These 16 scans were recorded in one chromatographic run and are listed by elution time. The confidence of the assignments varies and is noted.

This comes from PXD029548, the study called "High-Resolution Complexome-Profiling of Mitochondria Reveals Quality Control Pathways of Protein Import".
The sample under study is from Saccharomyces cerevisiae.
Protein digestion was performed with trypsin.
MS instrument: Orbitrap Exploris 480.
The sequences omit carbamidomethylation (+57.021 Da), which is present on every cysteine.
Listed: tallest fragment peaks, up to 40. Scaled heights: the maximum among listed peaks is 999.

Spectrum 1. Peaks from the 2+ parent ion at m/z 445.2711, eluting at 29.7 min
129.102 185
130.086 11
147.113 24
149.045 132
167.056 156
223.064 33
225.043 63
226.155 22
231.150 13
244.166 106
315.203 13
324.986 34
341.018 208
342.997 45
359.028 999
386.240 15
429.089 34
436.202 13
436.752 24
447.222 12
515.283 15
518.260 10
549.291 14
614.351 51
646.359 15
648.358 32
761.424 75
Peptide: KLVLSSDK
Probability correct: 0.90
Alternatives: none
Elemental formula: C39H72N10O13; Backbone bonds with an ion: 4 of 7; Organism: Saccharomyces cerevisiae
Explained peaks: y_1-H2O = 129.102, y_6 = 648.358, y_1 = 147.113, prec-NH3++ = 436.752, y_5 = 549.291, y_4 = 436.202, y_1-NH3 = 130.086
Probable co-eluting peptide: KFVEAAPK (2+), giving y_2 = 244.166, y_3 = 315.203, y_4 = 386.240, y_5 = 515.283, y_6 = 614.351, b_6 = 646.359, y_7 = 761.424

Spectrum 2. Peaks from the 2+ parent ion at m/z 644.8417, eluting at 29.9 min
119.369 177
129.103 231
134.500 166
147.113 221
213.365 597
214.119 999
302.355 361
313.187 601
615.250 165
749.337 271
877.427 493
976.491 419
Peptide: VNVVKEDEASAK
Probability correct: 0.90
Alternatives: none
Elemental formula: C54H93N15O21; Backbone bonds with an ion: 5 of 11; Organism: Saccharomyces cerevisiae
Explained peaks: b_2 = 214.119, b_3 = 313.187, y_8 = 877.427, y_9 = 976.491, y_7 = 749.337, y_1-H2O = 129.103, y_1 = 147.113

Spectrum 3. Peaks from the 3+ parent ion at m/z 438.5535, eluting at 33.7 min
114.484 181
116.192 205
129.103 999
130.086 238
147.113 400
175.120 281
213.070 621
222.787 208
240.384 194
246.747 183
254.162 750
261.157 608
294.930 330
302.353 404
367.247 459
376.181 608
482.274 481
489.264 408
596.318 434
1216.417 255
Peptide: RPLDNNDLDNK
Probability correct: 0.99
Alternatives: none
Elemental formula: C53H88N18O21; Backbone bonds with an ion: 8 of 10; Organism: Saccharomyces cerevisiae
Explained peaks: y_1-H2O = 129.103, b_2 = 254.162, y_3 = 376.181, y_2 = 261.157, b_4 = 482.274, b_3 = 367.247, b_5 = 596.318, y_4 = 489.264, y_1 = 147.113, b_3-H2O++ = 175.120, y_1-NH3 = 130.086

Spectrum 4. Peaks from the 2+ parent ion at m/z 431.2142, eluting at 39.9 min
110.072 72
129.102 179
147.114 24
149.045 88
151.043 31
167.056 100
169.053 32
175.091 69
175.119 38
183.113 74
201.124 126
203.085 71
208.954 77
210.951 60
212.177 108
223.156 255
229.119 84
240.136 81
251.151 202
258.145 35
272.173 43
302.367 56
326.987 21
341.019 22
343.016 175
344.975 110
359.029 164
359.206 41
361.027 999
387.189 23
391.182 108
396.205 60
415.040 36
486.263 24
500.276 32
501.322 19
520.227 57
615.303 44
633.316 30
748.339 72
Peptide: IDLEDEK
Probability correct: 0.90
Alternatives: none
Elemental formula: C36H60N8O16; Backbone bonds with an ion: 5 of 6; Organism: Saccharomyces cerevisiae
Explained peaks: y_1-H2O = 129.102, a_2 = 201.124, y_3 = 391.182, b_2 = 229.119, y_6 = 748.339, y_4 = 520.227, y_5-H2O = 615.303, y_2-H2O = 258.145, y_5 = 633.316, y_1 = 147.114

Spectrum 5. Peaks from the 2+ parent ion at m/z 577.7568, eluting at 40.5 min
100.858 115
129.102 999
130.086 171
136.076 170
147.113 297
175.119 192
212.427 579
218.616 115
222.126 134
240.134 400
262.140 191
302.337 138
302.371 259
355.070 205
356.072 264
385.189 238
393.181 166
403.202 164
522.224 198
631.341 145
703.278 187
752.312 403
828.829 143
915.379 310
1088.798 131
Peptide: (pyro)-QKYTEEMDK
Probability correct: 0.99
Alternatives: none
Elemental formula: C49H75N11O19S; Backbone bonds with an ion: 6 of 8; Organism: Saccharomyces cerevisiae
Explained peaks: y_1-H2O = 129.102, y_6 = 752.312, b_2 = 240.134, y_7 = 915.379, y_1 = 147.113, b_3-H2O = 385.189, y_4 = 522.224, y_2 = 262.140, y_1-NH3 = 130.086, imm Y = 136.076, y_3 = 393.181, b_3 = 403.202, b_2-H2O = 222.126

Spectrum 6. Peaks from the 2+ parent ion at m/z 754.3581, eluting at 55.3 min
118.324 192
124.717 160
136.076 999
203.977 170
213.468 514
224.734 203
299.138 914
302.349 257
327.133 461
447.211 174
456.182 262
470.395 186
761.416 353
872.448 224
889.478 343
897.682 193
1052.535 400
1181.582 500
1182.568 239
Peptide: YYEYQSELEKR
Probability correct: 0.90
Alternatives: none
Elemental formula: C68H98N16O23; Backbone bonds with an ion: 4 of 10; Organism: Saccharomyces cerevisiae
Explained peaks: imm Y = 136.076, a_2 = 299.138, y_9 = 1181.582, b_2 = 327.133, y_8 = 1052.535, y_6 = 761.416, y_7 = 889.478, b_3 = 456.182, y_7-NH3 = 872.448

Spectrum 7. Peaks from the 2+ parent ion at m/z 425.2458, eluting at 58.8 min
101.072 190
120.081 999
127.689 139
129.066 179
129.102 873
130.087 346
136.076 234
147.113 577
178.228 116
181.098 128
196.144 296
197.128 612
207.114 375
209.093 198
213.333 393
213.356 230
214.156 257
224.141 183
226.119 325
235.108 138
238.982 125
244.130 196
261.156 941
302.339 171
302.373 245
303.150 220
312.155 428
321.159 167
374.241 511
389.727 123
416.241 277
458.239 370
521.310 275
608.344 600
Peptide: QLSFINK
Probability correct: 0.99
Alternatives: none
Elemental formula: C39H64N10O11; Backbone bonds with an ion: 5 of 6; Organism: Saccharomyces cerevisiae
Explained peaks: imm F = 120.081, y_2 = 261.156, y_1-H2O = 129.102, y_5 = 608.344, y_1 = 147.113, y_3 = 374.241, b_3-NH3 = 312.155, int SF-CO = 207.114, b_4-H2O = 458.239, y_1-NH3 = 130.087, prec-H2O++ = 416.241, y_4 = 521.310, a_2 = 214.156, y_2-NH3 = 244.130, a_1 = 101.072, b_2-H2O = 224.141, int SF = 235.108

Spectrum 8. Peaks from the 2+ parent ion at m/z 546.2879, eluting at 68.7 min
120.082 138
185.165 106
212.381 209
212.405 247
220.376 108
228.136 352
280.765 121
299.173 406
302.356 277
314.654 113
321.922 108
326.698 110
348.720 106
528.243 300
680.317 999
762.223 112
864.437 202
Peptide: LNALPNYMR
Probability correct: 0.90
Alternatives: none
Elemental formula: C48H78N14O13S; Backbone bonds with an ion: 3 of 8; Organism: Saccharomyces cerevisiae
Explained peaks: y_5 = 680.317, b_3 = 299.173, b_2 = 228.136, y_7 = 864.437

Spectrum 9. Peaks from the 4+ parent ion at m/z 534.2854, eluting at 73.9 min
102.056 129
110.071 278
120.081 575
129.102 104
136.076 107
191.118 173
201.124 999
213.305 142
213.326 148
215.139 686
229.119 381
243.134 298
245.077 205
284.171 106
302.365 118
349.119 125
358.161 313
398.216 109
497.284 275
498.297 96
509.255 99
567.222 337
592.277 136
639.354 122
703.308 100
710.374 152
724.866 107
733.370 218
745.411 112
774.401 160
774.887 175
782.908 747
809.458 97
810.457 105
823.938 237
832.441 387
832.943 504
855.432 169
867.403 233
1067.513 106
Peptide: LEDIVVERIPDSELQNHK
Probability correct: 0.99
Alternatives: none
Elemental formula: C92H152N26O32; Backbone bonds with an ion: 10 of 17; Organism: Saccharomyces cerevisiae
Explained peaks: int DI-CO = 201.124, y_13++ = 782.908, a_2 = 215.139, y_14++ M+1 = 832.943, y_14++ = 832.441, int DI = 229.119, b_3 = 358.161, b_2 = 243.134, imm H = 110.071, y_12++ = 733.370, int ED = 245.077, y_7 = 855.432, y_13-NH3++ = 774.401, imm E = 102.056, y_5 = 639.354, y_3 = 398.216, y_12-NH3++ = 724.866, y_2 = 284.171, y_9 = 1067.513, y_1-H2O = 129.102

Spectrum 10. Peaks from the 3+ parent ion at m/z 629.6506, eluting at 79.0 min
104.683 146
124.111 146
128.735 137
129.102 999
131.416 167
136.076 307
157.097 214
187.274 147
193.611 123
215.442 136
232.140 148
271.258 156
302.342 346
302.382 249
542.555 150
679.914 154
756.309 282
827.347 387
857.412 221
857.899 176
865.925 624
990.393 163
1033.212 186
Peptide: GVGLGRPFLYANSCYGR
Probability correct: 0.90
Alternatives: none
Elemental formula: C84H127N25O23S; Backbone bonds with an ion: 4 of 16; Organism: Saccharomyces cerevisiae
Explained peaks: a_2 = 129.102, y_15++ = 865.925, y_7 = 827.347, imm Y = 136.076, y_6 = 756.309, y_15-NH3++ = 857.412, b_2 = 157.097, y_2 = 232.140

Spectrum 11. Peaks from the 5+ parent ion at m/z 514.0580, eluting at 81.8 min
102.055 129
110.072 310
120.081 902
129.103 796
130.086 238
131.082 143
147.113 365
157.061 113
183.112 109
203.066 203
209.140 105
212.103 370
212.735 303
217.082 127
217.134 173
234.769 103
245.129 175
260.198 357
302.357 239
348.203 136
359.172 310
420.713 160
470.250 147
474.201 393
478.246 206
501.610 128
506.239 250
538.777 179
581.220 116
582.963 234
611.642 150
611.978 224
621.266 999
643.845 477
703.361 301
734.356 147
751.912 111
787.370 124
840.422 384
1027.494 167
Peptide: FPNFDLSDESKPLHVHAENELK
Probability correct: 0.98
Alternatives: none
Elemental formula: C115H172N30O37; Backbone bonds with an ion: 12 of 21; Organism: Saccharomyces cerevisiae
Explained peaks: b_5 = 621.266, imm F = 120.081, y_1-H2O = 129.103, y_11++ = 643.845, int PNFD = 474.201, y_7 = 840.422, int PN = 212.103, y_1 = 147.113, y_2 = 260.198, b_3 = 359.172, imm H = 110.072, y_6 = 703.361, b_4 = 506.239, y_1-NH3 = 130.086, y_16+++ M+1 = 611.978, a_4 = 478.246, int SD = 203.066, y_9++ = 538.777, b_2 = 245.129, a_2 = 217.134, y_7++ = 420.713, y_16+++ = 611.642, b_6 = 734.356, y_8++ = 470.250, int PLH = 348.203, imm E = 102.055, int ES = 217.082

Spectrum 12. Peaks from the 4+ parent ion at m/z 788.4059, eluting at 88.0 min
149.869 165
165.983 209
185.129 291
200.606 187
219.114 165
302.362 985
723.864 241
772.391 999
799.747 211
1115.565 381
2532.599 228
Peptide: KLGPLQGSMPPELVCPPYAPGETKEDIAR
Probability correct: 0.60
Alternatives: another sequence or form, 0.40
Explained peaks: y_14++ = 772.391, y_10 = 1115.565, y_13++ = 723.864

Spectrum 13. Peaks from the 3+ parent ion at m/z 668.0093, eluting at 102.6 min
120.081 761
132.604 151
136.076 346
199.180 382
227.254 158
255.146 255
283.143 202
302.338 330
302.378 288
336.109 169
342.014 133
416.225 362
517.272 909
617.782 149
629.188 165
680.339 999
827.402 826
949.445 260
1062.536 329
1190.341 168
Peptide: LLDCGKFDLIFYTGSPR
Probability correct: 0.90
Alternatives: none
Elemental formula: C92H140N22O26S; Backbone bonds with an ion: 6 of 16; Organism: Saccharomyces cerevisiae
Explained peaks: y_6 = 680.339, y_5 = 517.272, y_7 = 827.402, imm F = 120.081, a_2 = 199.180, y_4 = 416.225, imm Y = 136.076, b_9 = 1062.536, b_8 = 949.445, y_2-NH3 = 255.146

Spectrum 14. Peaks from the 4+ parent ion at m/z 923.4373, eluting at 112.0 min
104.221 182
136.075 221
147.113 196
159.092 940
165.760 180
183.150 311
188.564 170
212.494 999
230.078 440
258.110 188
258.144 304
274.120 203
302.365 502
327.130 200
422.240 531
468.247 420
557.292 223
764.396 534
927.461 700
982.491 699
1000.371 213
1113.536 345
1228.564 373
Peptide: DNLNDWEELPDNVKEGLEPLAADWYNDIFQK
Probability correct: 0.60
Alternatives: another sequence or form, 0.40
Explained peaks: imm W = 159.092, y_7 = 927.461, y_6 = 764.396, y_3 = 422.240, b_2 = 230.078, int PLAAD = 468.247, y_9 = 1228.564, y_8 = 1113.536, y_2-NH3 = 258.144, imm Y = 136.075, int PDN = 327.130, y_1 = 147.113, int AAD = 258.110

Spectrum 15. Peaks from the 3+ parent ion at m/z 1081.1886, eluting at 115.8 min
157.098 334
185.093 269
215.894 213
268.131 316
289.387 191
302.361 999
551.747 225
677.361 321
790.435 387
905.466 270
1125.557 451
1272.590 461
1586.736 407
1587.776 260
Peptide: SPTFVGDLTMAHEGIVGGAEFGYDISAGSISR
Probability correct: 0.60
Alternatives: another sequence or form, 0.40
Explained peaks: y_11 = 1125.557, y_16 = 1586.736, y_8 = 790.435, a_2 = 157.098, y_7 = 677.361, b_3-H2O = 268.131, y_9 = 905.466, b_2 = 185.093

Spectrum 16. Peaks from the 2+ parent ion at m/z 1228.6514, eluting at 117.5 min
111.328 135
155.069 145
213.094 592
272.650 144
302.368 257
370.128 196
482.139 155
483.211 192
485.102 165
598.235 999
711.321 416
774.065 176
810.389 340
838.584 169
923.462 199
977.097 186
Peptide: (pyro)-QEEIDLVIFVVNAENQLTLSAK
Probability correct: 0.90
Alternatives: none
Elemental formula: C110H178N26O37; Backbone bonds with an ion: 6 of 21; Organism: Saccharomyces cerevisiae
Explained peaks: b_5 = 598.235, b_6 = 711.321, b_7 = 810.389, b_8 = 923.462, b_3 = 370.128, b_4 = 483.211